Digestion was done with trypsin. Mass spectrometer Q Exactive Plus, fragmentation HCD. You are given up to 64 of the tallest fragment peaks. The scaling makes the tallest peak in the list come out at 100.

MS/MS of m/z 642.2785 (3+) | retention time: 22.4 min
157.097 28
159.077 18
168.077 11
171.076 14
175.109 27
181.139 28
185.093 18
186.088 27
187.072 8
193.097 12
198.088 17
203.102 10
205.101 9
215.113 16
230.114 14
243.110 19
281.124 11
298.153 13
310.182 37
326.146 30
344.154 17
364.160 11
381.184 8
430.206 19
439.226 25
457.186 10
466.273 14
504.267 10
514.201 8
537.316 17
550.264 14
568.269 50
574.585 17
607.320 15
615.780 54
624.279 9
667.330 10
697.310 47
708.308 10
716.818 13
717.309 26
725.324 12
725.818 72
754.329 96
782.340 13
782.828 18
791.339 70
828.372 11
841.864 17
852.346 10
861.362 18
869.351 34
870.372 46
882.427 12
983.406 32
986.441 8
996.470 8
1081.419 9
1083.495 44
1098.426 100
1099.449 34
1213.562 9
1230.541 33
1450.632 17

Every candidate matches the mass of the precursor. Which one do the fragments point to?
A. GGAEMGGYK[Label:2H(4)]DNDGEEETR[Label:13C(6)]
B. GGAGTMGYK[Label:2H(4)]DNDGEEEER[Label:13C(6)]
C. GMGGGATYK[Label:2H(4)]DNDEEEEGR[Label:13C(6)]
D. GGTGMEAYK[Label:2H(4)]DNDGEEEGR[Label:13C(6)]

Result: B, GGAGTMGYK[Label:2H(4)]DNDGEEEER[Label:13C(6)].

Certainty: 99%
Assignments: y(9) (1098.426) | y(6) (754.329) | y(12) 2+ (725.818) | y(13) 2+ (791.339) | y(10) 2+ (615.780) | y(4) (568.269) | y(5) (697.310) | y(15) 2+ (870.372) | y(2) (310.182) | y(7) (869.351) | y(10) (1230.541) | y(8) (983.406) | b(5)-H2O (326.146) | y(1) (181.139) | b(3) (186.088) | y(12)-NH3 2+ (717.309) | y(3) (439.226) | b(4) (243.110) | y(13)-NH3 2+ (782.828) | GT internal (159.077) | y(15)-H2O 2+ (861.362) | y(12) (1450.632) | b(5) (344.154) | y(14) 2+ (841.864) | a(4) (215.113) | AGT internal (230.114) | y(4)-H2O (550.264) | y(13)-H2O 2+ (782.340) | y(12)-H2O 2+ (716.818) | b(3)-H2O (168.077) | b(6)-H2O (457.186) | y(9)-NH3 (1081.419) | b(7)-H2O (514.201) | GE internal (187.072)